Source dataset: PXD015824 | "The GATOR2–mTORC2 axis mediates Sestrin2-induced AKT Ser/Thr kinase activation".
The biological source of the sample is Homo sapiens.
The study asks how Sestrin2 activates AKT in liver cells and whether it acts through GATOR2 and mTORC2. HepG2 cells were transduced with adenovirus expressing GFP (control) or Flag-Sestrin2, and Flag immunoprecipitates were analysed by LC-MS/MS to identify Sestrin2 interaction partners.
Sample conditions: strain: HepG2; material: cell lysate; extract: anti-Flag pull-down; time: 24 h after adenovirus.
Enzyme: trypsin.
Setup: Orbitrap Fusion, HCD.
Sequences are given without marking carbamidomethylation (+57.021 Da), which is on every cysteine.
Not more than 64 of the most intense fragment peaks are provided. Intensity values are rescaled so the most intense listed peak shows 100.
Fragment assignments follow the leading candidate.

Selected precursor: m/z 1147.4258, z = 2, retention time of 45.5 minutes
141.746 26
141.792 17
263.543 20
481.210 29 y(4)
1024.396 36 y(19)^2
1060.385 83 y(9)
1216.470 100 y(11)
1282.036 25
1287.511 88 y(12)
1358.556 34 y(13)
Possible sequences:
* MDPNCSCAAAGVSCTCASSCK (90%)
Elemental formula: C84H140N28O35S6
Protein: Metallothionein-1G (MT1G, P13640)
Protein positions: 1-21
Protein's organism: Homo sapiens
Residues the ladder does not order: M1-D2, P3-A8, G11-V12, S13-A17, S18-K21